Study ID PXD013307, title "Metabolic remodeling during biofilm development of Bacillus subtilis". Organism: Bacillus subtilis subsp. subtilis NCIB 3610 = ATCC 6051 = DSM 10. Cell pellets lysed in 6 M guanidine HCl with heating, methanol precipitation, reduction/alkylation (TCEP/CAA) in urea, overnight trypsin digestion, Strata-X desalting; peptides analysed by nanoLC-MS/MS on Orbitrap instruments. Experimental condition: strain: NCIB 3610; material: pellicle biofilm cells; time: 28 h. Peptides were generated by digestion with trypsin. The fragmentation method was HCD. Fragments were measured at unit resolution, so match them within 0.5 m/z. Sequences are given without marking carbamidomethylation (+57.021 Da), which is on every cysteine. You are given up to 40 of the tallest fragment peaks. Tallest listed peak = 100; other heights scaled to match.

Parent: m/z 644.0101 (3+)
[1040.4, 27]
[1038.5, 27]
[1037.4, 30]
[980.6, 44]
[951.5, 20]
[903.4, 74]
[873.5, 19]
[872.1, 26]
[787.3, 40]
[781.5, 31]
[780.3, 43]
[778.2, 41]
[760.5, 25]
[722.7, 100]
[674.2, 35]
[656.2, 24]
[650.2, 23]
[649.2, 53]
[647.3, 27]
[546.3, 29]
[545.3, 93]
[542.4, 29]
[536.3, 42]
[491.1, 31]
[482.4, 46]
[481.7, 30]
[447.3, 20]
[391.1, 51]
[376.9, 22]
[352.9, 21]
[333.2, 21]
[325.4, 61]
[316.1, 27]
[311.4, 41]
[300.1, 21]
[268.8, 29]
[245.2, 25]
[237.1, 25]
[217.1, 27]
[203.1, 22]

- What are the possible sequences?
  * LRHEIMLSYLEPDSVK (0.99)

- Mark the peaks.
  333.2 -> y3, 545.3 -> y5, 674.2 -> y6, 787.3 -> y7, 1037.4 -> y9, 536.3 -> b4, 268.8 -> b4^2, 649.2 -> b5, 325.4 -> b5^2, 780.3 -> b6, 391.1 -> b6^2, 447.3 -> b7^2, 491.1 -> b8^2, 656.2 -> y6-H2O, 481.7 -> b8-H2O^2, 316.1 -> y3-NH3 or b5-H2O^2, 546.3 -> y5 M+1, 650.2 -> b5 M+1

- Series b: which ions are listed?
  b4, b5, b6, b7 and b8.

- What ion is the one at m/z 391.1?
  The signal at m/z 391.1 is annotated b6^2: the first 6 residues (LRHEIM), charge 2+.

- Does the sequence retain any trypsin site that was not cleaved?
  The enzyme failed to cut after R2, giving a count of 1.

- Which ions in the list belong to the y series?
  y3, y5, y6, y7 and y9.